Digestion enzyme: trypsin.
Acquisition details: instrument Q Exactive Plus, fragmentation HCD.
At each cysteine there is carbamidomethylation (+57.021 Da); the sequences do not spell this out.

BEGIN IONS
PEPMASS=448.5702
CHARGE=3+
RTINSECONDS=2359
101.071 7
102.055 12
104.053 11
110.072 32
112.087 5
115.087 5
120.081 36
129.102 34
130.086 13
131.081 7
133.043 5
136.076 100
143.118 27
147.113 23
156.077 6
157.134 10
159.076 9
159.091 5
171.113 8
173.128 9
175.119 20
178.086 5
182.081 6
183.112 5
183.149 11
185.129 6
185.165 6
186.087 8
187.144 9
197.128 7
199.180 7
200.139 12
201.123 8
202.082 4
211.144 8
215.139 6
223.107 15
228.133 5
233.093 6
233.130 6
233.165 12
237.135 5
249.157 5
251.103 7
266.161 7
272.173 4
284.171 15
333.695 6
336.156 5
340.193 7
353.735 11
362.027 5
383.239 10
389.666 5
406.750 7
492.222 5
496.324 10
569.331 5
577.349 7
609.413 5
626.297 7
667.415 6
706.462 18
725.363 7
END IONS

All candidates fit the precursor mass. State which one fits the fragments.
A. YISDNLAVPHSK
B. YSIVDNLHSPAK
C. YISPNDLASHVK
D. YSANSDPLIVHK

D, YSANSDPLIVHK. The b and y ion matches total 2 for A, 2 for B, 2 for C and 8 for D.

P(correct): 0.99
Marked peaks: 110.072 imm H; 129.102 y1-H2O; 130.086 y1-NH3; 136.076 imm Y; 147.113 y1; 223.107 a2; 233.093 b2-H2O; 251.103 b2; 266.161 y2-H2O; 284.171 y2; 353.735 y6 2+; 383.239 y3; 496.324 y4; 609.413 y5; 706.462 y6